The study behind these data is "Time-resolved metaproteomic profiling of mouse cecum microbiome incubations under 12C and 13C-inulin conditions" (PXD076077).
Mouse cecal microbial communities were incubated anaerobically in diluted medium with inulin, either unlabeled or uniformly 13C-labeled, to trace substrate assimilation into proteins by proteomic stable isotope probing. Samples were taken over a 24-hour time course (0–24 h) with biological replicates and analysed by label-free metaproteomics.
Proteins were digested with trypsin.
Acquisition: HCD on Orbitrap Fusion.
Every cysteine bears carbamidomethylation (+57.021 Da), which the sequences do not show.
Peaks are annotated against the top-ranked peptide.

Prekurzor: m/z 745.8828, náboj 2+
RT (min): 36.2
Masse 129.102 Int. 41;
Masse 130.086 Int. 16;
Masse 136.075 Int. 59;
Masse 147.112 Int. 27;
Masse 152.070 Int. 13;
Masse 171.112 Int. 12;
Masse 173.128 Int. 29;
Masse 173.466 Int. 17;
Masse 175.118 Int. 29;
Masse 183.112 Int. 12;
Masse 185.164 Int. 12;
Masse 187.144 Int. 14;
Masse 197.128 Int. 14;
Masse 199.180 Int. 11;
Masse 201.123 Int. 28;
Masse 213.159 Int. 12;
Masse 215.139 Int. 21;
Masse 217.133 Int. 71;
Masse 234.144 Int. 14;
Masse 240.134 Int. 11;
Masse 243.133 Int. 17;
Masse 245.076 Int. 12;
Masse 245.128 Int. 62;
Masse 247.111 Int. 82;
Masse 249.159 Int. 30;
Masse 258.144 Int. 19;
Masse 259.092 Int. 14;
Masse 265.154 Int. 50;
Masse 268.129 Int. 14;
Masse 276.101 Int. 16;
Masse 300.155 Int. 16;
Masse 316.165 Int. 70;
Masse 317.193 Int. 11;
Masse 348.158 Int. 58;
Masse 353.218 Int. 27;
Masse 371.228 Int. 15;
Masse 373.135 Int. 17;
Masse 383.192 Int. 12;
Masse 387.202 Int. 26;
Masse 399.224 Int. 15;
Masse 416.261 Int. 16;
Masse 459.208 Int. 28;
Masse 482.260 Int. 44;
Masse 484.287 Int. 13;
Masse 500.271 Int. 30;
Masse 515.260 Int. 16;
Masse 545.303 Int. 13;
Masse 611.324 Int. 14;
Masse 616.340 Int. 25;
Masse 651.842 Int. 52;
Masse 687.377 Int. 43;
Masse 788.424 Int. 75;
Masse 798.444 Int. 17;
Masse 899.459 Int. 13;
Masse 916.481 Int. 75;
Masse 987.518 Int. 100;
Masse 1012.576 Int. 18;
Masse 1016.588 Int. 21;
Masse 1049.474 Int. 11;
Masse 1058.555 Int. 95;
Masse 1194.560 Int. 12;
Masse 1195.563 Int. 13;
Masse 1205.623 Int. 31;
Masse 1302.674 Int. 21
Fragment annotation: 175.118 y1 +R | 317.193 y3 +AA | 788.424 y8 | 916.481 y9 +Q | 987.518 y10 +A | 1058.555 y11 +A | 1205.623 y12 +F | 1302.674 y13 +P | 651.842 y13²⁺ | 899.459 y9-NH3 | 268.129 b3-H2O | 258.144 a3 | 316.165 internal PFA | 387.202 internal PFAA | 515.260 internal PFAAQ
Proposed peptide: STPFAAQVAAETAAR
Match confidence: highly likely, 95%
Other contenders: none close
Intensity explained: 35% | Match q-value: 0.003 | Observed mass: 1489.751 Da